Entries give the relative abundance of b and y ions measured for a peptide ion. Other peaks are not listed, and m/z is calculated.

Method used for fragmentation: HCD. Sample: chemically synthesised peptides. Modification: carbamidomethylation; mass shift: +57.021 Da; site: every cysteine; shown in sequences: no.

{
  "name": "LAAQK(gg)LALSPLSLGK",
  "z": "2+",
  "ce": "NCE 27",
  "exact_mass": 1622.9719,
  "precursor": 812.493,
  "msms": [[1240.762, 41, "y11"], [1010.599, 32, "b9"], [998.624, 89, "y10"], [923.567, 43, "b8"], [885.540, 100, "y9"], [814.503, 57, "y8"], [810.483, 30, "b7"], [739.446, 52, "b6"], [720.433, 63, "y13++"], [701.419, 87, "y7"], [684.914, 29, "y12++"], [626.362, 39, "b5"], [620.885, 17, "y11++"], [614.387, 67, "y6"], [404.250, 27, "y4"], [384.224, 9, "b4"], [317.218, 14, "y3"], [256.166, 13, "b3"], [204.134, 26, "y2"], [185.128, 10, "b2"], [147.113, 8, "y1"]]
}

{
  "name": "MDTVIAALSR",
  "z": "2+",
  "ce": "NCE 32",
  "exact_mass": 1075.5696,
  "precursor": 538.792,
  "msms": [[945.536, 23, "y9"], [830.509, 32, "y8"], [729.462, 26, "y7"], [630.393, 100, "y6"], [517.309, 70, "y5"], [447.191, 6, "b4"], [446.272, 21, "y4"], [375.235, 7, "y3"], [348.122, 25, "b3"], [315.700, 2, "y6++"], [262.151, 5, "y2"], [247.075, 29, "b2"], [175.119, 6, "y1"]]
}

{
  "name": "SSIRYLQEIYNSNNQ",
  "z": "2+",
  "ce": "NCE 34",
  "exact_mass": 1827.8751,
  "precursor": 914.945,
  "msms": [[1682.813, 3, "b14"], [1654.818, 2, "y13"], [1568.770, 11, "b13"], [1541.734, 4, "y12"], [1454.727, 7, "b12"], [1367.695, 25, "b11"], [1253.652, 31, "b10"], [1090.589, 53, "b9"], [977.505, 100, "b8"], [848.462, 28, "b7"], [739.301, 2, "y6"], [727.867, 1, "b12++"], [720.404, 17, "b6"], [607.320, 8, "b5"], [545.798, 2, "b9++"], [489.256, 11, "b8++"], [462.194, 3, "y4"], [444.257, 16, "b4"], [424.735, 3, "b7++"], [375.162, 5, "y3"], [261.119, 25, "y2"], [175.071, 2, "b2"], [147.076, 17, "y1"]]
}

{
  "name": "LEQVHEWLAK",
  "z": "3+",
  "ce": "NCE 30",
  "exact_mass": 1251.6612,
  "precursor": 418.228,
  "msms": [[922.442, 17, "b7"], [882.483, 30, "y7"], [783.415, 72, "y6"], [646.356, 46, "y5"], [570.296, 33, "y9++"], [517.313, 40, "y4"], [505.775, 4, "y8++"], [441.745, 19, "y7++"], [392.211, 59, "y6++"], [371.193, 4, "b3"], [331.234, 23, "y3"], [243.134, 28, "b2"], [218.150, 72, "y2"], [147.113, 100, "y1"]]
}

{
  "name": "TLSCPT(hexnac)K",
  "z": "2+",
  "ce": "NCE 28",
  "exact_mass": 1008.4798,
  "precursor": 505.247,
  "msms": [[795.355, 66, "y5"], [708.323, 6, "y4"], [559.254, 10, "b5"], [548.293, 5, "y3"], [462.202, 25, "b4"], [302.171, 12, "b3"], [215.139, 100, "b2"], [147.113, 19, "y1"]]
}

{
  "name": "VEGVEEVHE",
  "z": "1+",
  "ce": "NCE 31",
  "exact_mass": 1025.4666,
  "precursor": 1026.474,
  "msms": [[927.405, 4, "y8"], [879.421, 26, "b8"], [798.363, 21, "y7"], [742.362, 15, "b7"], [643.293, 34, "b6"], [642.273, 11, "y5"], [514.251, 12, "b5"], [513.230, 15, "y4"], [385.208, 8, "b4"], [384.188, 26, "y3"], [286.140, 16, "b3"], [285.119, 100, "y2"], [229.118, 7, "b2"], [148.060, 1, "y1"]]
}

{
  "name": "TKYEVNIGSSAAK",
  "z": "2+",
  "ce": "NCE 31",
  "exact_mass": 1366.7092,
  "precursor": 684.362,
  "msms": [[1221.611, 5, "b12"], [1138.574, 100, "y11"], [992.505, 3, "b9"], [975.511, 41, "y10"], [848.451, 6, "b7"], [846.468, 36, "y9"], [747.400, 41, "y8"], [735.367, 3, "b6"], [633.838, 23, "y12++"], [633.357, 15, "y7"], [621.324, 9, "b5"], [522.256, 11, "b4"], [520.273, 41, "y6"], [463.251, 9, "y5"], [393.213, 23, "b3"], [376.219, 8, "y4"], [289.187, 5, "y3"], [230.150, 62, "b2"], [218.150, 9, "y2"], [147.113, 15, "y1"]]
}

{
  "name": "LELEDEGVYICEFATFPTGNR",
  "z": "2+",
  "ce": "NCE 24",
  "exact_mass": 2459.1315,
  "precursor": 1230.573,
  "msms": [[1975.885, 3, "y17"], [1916.862, 6, "b16"], [1860.859, 4, "y16"], [1769.794, 4, "b15"], [1731.816, 12, "y15"], [1674.794, 5, "y14"], [1668.746, 5, "b14"], [1597.709, 4, "b13"], [1575.726, 53, "y13"], [1450.641, 4, "b12"], [1412.663, 26, "y12"], [1321.598, 2, "b11"], [1299.579, 48, "y11"], [1161.567, 15, "b10"], [1139.548, 13, "y10"], [1109.510, 6, "y19++"], [1052.968, 2, "y18++"], [1048.483, 19, "b9"], [1010.505, 13, "y9"], [988.446, 1, "y17++"], [885.420, 24, "b8"], [863.437, 22, "y8"], [792.400, 23, "y7"], [786.352, 6, "b7"], [729.330, 6, "b6"], [691.352, 34, "y6"], [600.288, 6, "b5"], [544.284, 100, "y5"], [485.261, 4, "b4"], [447.231, 1, "y4"], [356.218, 3, "b3"], [346.183, 5, "y3"], [243.134, 6, "b2"]]
}

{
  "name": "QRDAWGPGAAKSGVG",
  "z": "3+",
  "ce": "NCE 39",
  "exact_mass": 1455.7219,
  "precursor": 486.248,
  "msms": [[868.406, 5, "b8"], [800.426, 6, "y10"], [743.405, 16, "y9"], [714.332, 100, "b6"], [657.310, 31, "b5"], [646.352, 57, "y8"], [589.330, 23, "y7"], [518.293, 31, "y6"], [471.231, 59, "b4"], [447.256, 37, "y5"], [434.707, 4, "b8++"], [400.194, 47, "b3"], [372.206, 47, "y9++"], [357.670, 13, "b6++"], [319.161, 5, "y4"], [285.167, 14, "b2"], [175.108, 12, "y2"]]
}

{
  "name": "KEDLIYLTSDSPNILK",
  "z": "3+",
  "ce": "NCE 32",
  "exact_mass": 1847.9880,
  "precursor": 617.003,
  "msms": [[1265.626, 1, "b11"], [1087.599, 5, "y10"], [976.535, 10, "b8"], [974.515, 51, "y9"], [875.487, 36, "b7"], [873.468, 60, "y8"], [786.436, 42, "y7"], [762.403, 100, "b6"], [671.409, 52, "y6"], [599.340, 84, "b5"], [584.377, 43, "y5"], [488.771, 6, "b8++"], [487.761, 3, "y9++"], [487.324, 4, "y4"], [486.256, 18, "b4"], [381.705, 3, "b6++"], [373.281, 7, "y3"], [373.172, 8, "b3"], [336.208, 2, "y6++"], [292.692, 4, "y5++"], [260.197, 20, "y2"], [258.145, 7, "b2"], [187.144, 5, "y3++"], [147.113, 17, "y1"]]
}

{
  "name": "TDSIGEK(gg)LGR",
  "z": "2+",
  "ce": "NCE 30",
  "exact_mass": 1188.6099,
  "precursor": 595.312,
  "msms": [[1088.569, 2, "y9"], [973.543, 19, "y8"], [958.484, 1, "b8"], [886.510, 14, "y7"], [845.400, 1, "b7"], [773.426, 100, "y6"], [716.405, 12, "y5"], [587.362, 12, "y4"], [544.788, 3, "y9++"], [487.275, 8, "y8++"], [474.219, 1, "b5"], [443.759, 8, "y7++"], [417.198, 1, "b4"], [387.217, 6, "y6++"], [345.224, 9, "y3"], [304.114, 27, "b3"], [232.140, 11, "y2"], [217.082, 25, "b2"], [175.119, 4, "y1"]]
}